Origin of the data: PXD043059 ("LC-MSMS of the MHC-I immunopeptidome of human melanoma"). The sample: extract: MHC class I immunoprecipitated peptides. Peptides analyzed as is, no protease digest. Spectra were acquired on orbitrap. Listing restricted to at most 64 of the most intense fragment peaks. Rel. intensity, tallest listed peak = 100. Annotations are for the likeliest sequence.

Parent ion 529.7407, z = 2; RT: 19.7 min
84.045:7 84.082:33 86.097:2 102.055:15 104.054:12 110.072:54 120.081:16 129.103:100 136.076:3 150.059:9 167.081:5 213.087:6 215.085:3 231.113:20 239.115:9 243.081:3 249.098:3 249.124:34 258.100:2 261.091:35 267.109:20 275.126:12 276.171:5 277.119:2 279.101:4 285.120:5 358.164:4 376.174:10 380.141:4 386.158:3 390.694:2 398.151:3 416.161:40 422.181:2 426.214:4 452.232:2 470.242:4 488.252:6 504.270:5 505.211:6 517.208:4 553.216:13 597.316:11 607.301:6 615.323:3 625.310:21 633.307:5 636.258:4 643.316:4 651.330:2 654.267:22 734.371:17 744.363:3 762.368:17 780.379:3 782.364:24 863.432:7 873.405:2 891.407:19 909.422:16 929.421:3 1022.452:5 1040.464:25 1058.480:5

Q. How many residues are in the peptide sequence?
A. Number of residues: 8.

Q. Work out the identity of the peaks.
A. y1 +M = 150.059 | y2 +E = 279.101 | y3 +H = 416.161 | y4 +H = 553.216 | y5 +T = 654.267 | y6 +K = 782.364 | b2 +EF = 277.119 | b5 +KTH = 643.316 | b6 +H = 780.379 | b6++ = 390.694 | b7 +E = 909.422 | y2-H2O = 261.091 | y3-H2O = 398.151 | y5-H2O = 636.258 | b4-H2O = 488.252 | b5-H2O = 625.310 | b6-H2O = 762.368 | b7-H2O = 891.407 | a1 = 102.055 | a2 = 249.124 | a5 = 615.323 | precursor = 1058.480 | TH internal = 239.115 | HE-H2O internal = 249.098 | HE internal = 267.109 | HH internal = 275.126 | FK internal = 276.171 | THH-H2O internal = 358.164 | THH internal = 376.174 | KTHH internal = 504.270 | imm E-H2O = 84.045 | imm K-NH3 = 84.082 | imm M = 104.054 | imm H = 110.072 | imm F = 120.081

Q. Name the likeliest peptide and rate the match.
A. EFKTHHEM
How sure: very strong
Lower-ranked matches: none

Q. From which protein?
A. Bcl-2-associated transcription factor 1 (BCLAF1, Q9NYF8), residues 776 to 783.

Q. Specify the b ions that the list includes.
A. b2, b5, b6 and b7.

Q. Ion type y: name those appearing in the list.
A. y1, y2, y3, y4, y5 and y6.